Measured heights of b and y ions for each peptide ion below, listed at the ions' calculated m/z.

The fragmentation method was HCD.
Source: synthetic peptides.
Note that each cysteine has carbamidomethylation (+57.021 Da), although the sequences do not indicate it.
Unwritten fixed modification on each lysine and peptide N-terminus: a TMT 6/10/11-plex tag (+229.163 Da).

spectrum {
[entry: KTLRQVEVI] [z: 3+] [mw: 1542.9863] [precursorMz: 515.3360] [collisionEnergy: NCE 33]
|MZ|rel_int|label|
|---|---|---|
|132.102|26|y1|
|231.170|14|y2|
|294.218|4|b1²⁺|
|344.742|3|b2²⁺|
|401.284|3|b3²⁺|
|479.334|7|b4²⁺|
|543.363|4|b5²⁺|
|592.898|7|b6²⁺|
|657.419|100|b7²⁺|
|706.953|41|b8²⁺|
|856.525|1|y7|
|957.573|3|y8|
}

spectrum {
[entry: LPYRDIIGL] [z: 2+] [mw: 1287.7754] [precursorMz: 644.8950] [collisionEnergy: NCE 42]
|MZ|rel_int|label|
|---|---|---|
|132.102|10|y1|
|189.123|14|y2|
|302.207|3|y3|
|343.254|86|b1|
|380.239|10|b4²⁺|
|437.753|100|b5²⁺|
|440.307|5|b2|
|494.295|13|b6²⁺|
|530.318|3|y5|
|550.837|6|b7²⁺|
|579.348|5|b8²⁺|
|603.370|21|b3|
|686.420|3|y6|
|849.483|3|y7|
|874.498|6|b5|
|946.536|60|y8|
|987.582|2|b6|
}

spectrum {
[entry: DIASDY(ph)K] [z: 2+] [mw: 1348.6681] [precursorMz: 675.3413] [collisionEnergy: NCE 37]
|MZ|rel_int|label|
|---|---|---|
|345.197|100|b1|
|376.276|20|y1|
|411.186|1|y4²⁺|
|458.281|45|b2|
|529.318|39|b3|
|616.350|13|b4|
|619.305|53|y2|
|731.377|52|b5|
|734.332|12|y3|
|821.364|26|y4|
|892.401|28|y5|
|974.407|6|b6|
|1005.486|17|y6|
}

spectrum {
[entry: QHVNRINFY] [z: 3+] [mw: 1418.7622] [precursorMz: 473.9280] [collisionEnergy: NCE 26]
|MZ|rel_int|label|
|---|---|---|
|120.081|25|F immonium|
|182.081|30|y1|
|248.147|15|b2²⁺|
|297.682|5|b3²⁺|
|329.150|9|y2|
|358.229|9|b1|
|432.754|9|b5²⁺|
|489.296|6|b6²⁺|
|495.288|37|b2|
|546.317|100|b7²⁺|
|619.851|47|b8²⁺|
|826.421|38|y6|
|925.489|13|y7|
}

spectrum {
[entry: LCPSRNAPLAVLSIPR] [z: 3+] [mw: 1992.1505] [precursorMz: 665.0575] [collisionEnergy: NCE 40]
|MZ|rel_int|label|
|---|---|---|
|175.119|42|y1|
|272.172|43|y2|
|343.254|34|b1|
|385.256|8|y3|
|422.239|22|b5²⁺|
|472.288|20|y4|
|479.261|16|b6²⁺|
|483.311|3|y9²⁺|
|503.285|53|b2|
|514.779|16|b7²⁺|
|563.305|9|b8²⁺|
|585.372|30|y5|
|600.338|3|b3|
|619.847|38|b9²⁺|
|653.901|3|y12²⁺|
|655.366|100|b10²⁺|
|684.440|24|y6|
|687.370|13|b4|
|704.900|71|b11²⁺|
|745.944|18|y14²⁺|
|755.477|43|y7|
|761.442|34|b12²⁺|
|804.958|24|b13²⁺|
|825.959|22|y15²⁺|
|843.471|4|b5|
|868.561|22|y8|
|910.027|16|b15²⁺|
|965.614|74|y9|
|1028.551|3|b7|
|1036.651|18|y10|
|1150.694|26|y11|
|1238.688|3|b9|
|1309.725|7|b10|
|1408.793|4|b11|
|1608.909|3|b13|
}

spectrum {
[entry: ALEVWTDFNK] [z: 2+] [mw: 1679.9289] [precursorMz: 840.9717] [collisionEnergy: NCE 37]
|MZ|rel_int|label|
|---|---|---|
|301.207|54|b1|
|376.276|25|y1|
|414.291|34|b2|
|490.319|18|y2|
|543.334|100|b3|
|637.387|42|y3|
|642.402|46|b4|
|752.414|15|y4|
|828.482|13|b5|
|853.462|20|y5|
|929.529|5|b6|
|1039.541|21|y6|
|1044.556|19|b7|
|1138.609|9|y7|
|1191.625|3|b8|
|1267.652|5|y8|
|1305.668|3|b9|
|1380.736|4|y9|
}

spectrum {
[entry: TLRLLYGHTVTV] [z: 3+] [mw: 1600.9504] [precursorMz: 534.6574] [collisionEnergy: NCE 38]
|MZ|rel_int|label|
|---|---|---|
|110.071|41|H immonium|
|118.086|6|y1|
|219.134|35|y2|
|300.705|5|b3²⁺|
|331.218|2|b1|
|413.789|2|b5²⁺|
|419.250|1|y4|
|444.302|2|b2|
|495.321|7|b6²⁺|
|523.832|100|b7²⁺|
|592.361|95|b8²⁺|
|642.885|27|b9²⁺|
|692.419|5|b10²⁺|
|826.571|2|b5|
|989.635|1|b6|
|1046.656|6|b7|
}

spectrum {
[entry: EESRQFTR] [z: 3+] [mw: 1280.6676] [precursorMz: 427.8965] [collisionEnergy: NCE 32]
|MZ|rel_int|label|
|---|---|---|
|175.119|24|y1|
|276.167|16|y2|
|359.213|24|b1|
|366.198|16|b4²⁺|
|397.717|100|y6²⁺|
|423.235|30|y3|
|430.227|16|b5²⁺|
|462.238|16|y7²⁺|
|488.255|68|b2|
|503.761|11|b6²⁺|
|551.294|30|y4|
|554.285|16|b7²⁺|
|575.287|14|b3|
}

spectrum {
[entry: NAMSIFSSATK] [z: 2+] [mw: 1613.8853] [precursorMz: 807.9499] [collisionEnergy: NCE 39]
|MZ|rel_int|label|
|---|---|---|
|344.213|94|b1|
|376.276|69|y1|
|415.250|100|b2|
|477.323|46|y2|
|546.291|66|b3|
|548.361|27|y3|
|633.323|88|b4|
|635.393|29|y4|
|722.425|41|y5|
|746.407|40|b5|
|869.493|44|y6|
|893.475|23|b6|
|980.507|11|b7|
|982.577|11|y7|
|1067.539|6|b8|
|1069.609|18|y8|
|1138.576|5|b9|
|1200.650|9|y9|
|1239.624|4|b10|
|1271.687|6|y10|
}

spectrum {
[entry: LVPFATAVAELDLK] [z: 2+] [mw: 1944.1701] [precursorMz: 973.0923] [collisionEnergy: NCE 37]
|MZ|rel_int|label|
|---|---|---|
|343.254|100|b1|
|376.276|21|y1|
|442.323|85|b2|
|489.360|47|y2|
|539.375|2|b3|
|604.387|11|y3|
|686.444|6|b4|
|717.471|10|y4|
|757.481|5|b5|
|846.513|7|y5|
|858.529|4|b6|
|917.551|13|y6|
|929.566|5|b7|
|1016.619|6|y7|
|1028.634|4|b8|
|1087.656|5|y8|
|1099.671|2|b9|
|1188.704|5|y9|
|1228.714|2|b10|
|1259.741|3|y10|
|1406.809|2|y11|
|1456.825|3|b12|
|1503.862|20|y12|
|1602.930|2|y13|
}

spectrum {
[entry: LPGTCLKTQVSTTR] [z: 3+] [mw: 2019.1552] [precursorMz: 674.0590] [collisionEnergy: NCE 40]
|MZ|rel_int|label|
|---|---|---|
|175.119|41|y1|
|276.167|6|y2|
|343.254|72|b1|
|377.214|4|y3|
|440.307|2|b2|
|464.246|11|y4|
|497.328|5|b3|
|563.315|7|y5|
|575.343|5|y8²⁺|
|598.376|7|b4|
|614.878|12|b7²⁺|
|631.885|2|y9²⁺|
|665.402|6|b8²⁺|
|691.373|9|y6|
|711.900|8|y10²⁺|
|729.431|12|b9²⁺|
|758.407|9|b5|
|762.424|7|y11²⁺|
|778.965|5|b10²⁺|
|790.935|10|y12²⁺|
|792.421|18|y7|
|822.481|5|b11²⁺|
|839.461|100|y13²⁺|
|871.491|3|b6|
|923.529|6|b13²⁺|
|1149.679|5|y8|
|1262.763|3|y9|
|1422.794|3|y10|
}

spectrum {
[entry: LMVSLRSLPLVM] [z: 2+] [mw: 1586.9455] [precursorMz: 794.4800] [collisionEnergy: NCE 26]
|MZ|rel_int|label|
|---|---|---|
|150.058|2|y1|
|249.127|5|y2|
|343.254|13|b1|
|459.264|12|y4|
|465.294|3|b6²⁺|
|474.295|6|b2|
|508.810|2|b7²⁺|
|565.352|12|b8²⁺|
|572.348|2|y5|
|573.363|7|b3|
|613.878|2|b9²⁺|
|660.395|2|b4|
|670.420|18|b10²⁺|
|719.954|100|b11²⁺|
|773.479|4|b5|
|815.481|2|y7|
|929.580|1|b6|
|1015.597|5|y9|
|1016.612|2|b7|
|1114.665|2|y10|
|1129.696|7|b8|
|1245.706|7|y11|
}